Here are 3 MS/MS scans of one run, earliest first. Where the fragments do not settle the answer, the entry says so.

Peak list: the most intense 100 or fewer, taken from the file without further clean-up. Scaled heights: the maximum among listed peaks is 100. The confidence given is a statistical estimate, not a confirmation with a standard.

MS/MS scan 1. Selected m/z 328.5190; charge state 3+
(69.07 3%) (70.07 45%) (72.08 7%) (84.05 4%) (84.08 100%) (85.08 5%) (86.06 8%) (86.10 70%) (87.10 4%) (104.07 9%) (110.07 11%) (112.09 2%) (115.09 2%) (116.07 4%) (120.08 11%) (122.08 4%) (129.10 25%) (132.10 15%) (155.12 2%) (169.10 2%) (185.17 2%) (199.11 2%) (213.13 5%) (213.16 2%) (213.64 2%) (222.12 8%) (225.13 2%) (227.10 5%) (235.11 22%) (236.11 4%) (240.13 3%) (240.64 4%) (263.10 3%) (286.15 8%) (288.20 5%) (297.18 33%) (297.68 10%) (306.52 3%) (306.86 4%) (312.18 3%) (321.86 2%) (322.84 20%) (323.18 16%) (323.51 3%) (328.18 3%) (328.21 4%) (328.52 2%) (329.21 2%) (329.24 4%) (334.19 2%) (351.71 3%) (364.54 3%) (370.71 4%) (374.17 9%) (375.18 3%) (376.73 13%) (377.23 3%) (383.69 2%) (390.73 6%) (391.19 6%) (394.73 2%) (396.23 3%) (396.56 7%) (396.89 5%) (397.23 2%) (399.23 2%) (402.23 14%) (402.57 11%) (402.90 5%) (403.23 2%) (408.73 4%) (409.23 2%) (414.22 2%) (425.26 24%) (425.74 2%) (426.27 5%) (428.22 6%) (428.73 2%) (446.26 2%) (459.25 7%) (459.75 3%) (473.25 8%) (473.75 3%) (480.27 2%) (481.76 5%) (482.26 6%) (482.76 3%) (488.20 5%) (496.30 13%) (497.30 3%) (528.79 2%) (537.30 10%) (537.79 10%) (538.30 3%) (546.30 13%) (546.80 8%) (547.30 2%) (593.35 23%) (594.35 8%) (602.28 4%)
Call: KDFPAHRI, 99%
Interpreted peaks: immonium P (70.07), immonium K-NH3 (84.08), immonium K-NH3+i (85.08), immonium L/I (86.10), immonium L/I+i (87.10), immonium H (110.07), immonium R-NH3 (112.09), immonium F (120.08), y1 (132.10), int(PA) (169.10), y3^2 (213.13), y3^2+i (213.64), b2-NH3 (227.10), int(DF-CO) (235.11), int(DF-CO)+i (236.11), int(DF) (263.10), y2 (288.20), y5^2 (297.18), y5^2+i (297.68), precursor-NH3^3 (322.84), precursor-NH3^3+i (323.18), precursor-NH3^3+2i (323.51), precursor^3 (328.52), y6^2 (370.71), b3-NH3 (374.17), b3-NH3+i (375.18), y3 (425.26), y3+i (426.27), y4 (496.30), y4+i (497.30), y5 (593.35), y5+i (594.35)

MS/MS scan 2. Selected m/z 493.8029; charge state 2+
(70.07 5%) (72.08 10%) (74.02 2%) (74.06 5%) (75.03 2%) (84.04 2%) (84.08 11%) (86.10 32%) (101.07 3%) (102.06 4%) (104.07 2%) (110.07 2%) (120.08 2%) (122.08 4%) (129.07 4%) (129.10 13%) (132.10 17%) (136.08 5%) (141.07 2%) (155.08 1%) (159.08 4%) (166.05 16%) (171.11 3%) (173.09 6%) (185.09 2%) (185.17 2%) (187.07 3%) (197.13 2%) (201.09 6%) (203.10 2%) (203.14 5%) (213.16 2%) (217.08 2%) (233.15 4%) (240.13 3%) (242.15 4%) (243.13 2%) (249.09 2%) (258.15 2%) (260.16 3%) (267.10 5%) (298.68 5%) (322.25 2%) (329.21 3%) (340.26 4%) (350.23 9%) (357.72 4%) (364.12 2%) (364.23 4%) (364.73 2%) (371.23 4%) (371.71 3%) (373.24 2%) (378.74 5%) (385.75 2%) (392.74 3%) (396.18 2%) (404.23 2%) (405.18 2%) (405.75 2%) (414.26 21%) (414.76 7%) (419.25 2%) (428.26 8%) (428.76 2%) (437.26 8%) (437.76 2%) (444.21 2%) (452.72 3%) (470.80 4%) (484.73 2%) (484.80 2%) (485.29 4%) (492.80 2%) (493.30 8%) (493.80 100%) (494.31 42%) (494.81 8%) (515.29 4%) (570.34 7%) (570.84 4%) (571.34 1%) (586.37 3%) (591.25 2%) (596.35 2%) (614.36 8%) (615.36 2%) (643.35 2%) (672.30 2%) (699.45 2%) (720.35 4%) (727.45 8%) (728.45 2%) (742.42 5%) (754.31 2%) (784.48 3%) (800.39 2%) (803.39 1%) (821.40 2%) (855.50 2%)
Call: RETKVLGAL, 75%; or KRLESLGAL, 20%
Interpreted peaks, assuming the first: immonium V (72.08), immonium T (74.06), immonium E-H2O (84.04), immonium K-NH3 (84.08), immonium L/I (86.10), immonium E (102.06), y1 (132.10), y2 (203.14), y3-H2O (242.15), y3 (260.16), b5-H2O^2 (298.68), b6^2 (364.23), b6^2+i (364.73), y4 (373.24), b7^2 (392.74), b8-H2O^2 (419.25), b8^2 (428.26), b8^2+i (428.76), precursor-H2O^2 (484.80), precursor-NH3^2 (485.29), precursor^2 (493.80), precursor^2+i (494.31), precursor^2+2i (494.81), b4 (515.29), a5 (586.37), b5-H2O (596.35), b5 (614.36), a6 (699.45), b6 (727.45), b6+i (728.45), b8 (855.50)

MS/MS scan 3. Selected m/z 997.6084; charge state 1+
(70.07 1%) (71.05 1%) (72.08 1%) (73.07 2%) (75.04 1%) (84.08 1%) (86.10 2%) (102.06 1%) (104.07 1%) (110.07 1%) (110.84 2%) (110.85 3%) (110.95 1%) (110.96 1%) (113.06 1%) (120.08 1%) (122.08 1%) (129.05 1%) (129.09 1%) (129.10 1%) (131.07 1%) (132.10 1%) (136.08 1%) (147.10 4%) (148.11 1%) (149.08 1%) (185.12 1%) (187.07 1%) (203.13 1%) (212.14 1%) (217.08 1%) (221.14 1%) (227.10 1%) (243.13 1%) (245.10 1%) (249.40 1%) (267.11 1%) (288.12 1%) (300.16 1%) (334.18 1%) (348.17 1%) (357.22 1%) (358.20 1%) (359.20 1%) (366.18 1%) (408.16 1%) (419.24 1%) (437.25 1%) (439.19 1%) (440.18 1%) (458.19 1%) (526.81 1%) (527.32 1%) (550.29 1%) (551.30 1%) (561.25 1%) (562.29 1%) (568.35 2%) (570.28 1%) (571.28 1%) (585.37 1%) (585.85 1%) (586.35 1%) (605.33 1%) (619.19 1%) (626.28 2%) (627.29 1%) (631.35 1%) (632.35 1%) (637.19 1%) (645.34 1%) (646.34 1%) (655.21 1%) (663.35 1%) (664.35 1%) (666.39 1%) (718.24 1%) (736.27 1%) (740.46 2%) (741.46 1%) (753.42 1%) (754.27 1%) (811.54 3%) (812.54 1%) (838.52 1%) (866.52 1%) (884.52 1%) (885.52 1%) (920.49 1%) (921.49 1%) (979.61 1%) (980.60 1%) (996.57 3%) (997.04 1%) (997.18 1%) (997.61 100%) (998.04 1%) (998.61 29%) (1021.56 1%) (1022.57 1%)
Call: GEIIPRSIL, 98%
Interpreted peaks: immonium P (70.07), immonium L/I (86.10), immonium E (102.06), y1 (132.10), b2 (187.07), b3 (300.16), y5-NH3 (568.35), y5 (585.37), b6 (666.39), b7 (753.42), y7 (811.54), y7+i (812.54), a8 (838.52), b8 (866.52), precursor-H2O (979.61), precursor (997.61), precursor+i (998.61)

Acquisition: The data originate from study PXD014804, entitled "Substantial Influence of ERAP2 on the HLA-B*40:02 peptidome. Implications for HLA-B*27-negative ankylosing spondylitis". This one is from Homo sapiens. Conditions of this sample: strain: HMy2.C1R transfected with HLA-B*40:02; material: B lymphoblastoid cells; extract: HLA class I-bound peptides (W6/32 immunoaffinity, acid elution). No protease was used to prepare these peptides. Measured on Q Exactive (HCD).